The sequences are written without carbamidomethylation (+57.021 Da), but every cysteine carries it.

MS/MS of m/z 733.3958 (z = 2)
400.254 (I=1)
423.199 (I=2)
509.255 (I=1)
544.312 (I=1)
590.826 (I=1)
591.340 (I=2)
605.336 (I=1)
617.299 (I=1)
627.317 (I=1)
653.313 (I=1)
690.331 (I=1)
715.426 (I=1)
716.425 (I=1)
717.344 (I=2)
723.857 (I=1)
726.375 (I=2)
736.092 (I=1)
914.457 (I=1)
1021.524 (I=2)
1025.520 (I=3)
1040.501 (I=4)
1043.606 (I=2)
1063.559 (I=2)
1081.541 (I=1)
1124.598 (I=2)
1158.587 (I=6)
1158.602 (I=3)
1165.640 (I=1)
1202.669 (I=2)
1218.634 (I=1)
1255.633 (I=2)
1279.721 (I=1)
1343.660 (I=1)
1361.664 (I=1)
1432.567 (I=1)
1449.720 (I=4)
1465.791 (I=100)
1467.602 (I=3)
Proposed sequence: DAVHNK(+86.04)LWLQR (tentative)
Observed mass: 1464.777 Da
Matched peaks: 423.199 b4, 590.826 y8^2, 715.426 y5, 1043.606 y7, 1279.721 y9, 1465.791 precursor

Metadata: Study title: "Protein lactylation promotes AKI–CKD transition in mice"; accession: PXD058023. The analysed material came from Mus musculus. Conditions of this sample: material: kidney. Protein cleavage by trypsin. Acquisition instrument: timsTOF Pro. Peaks come from MaxQuant's processed lists, in which most multiply charged fragments are given as 1+.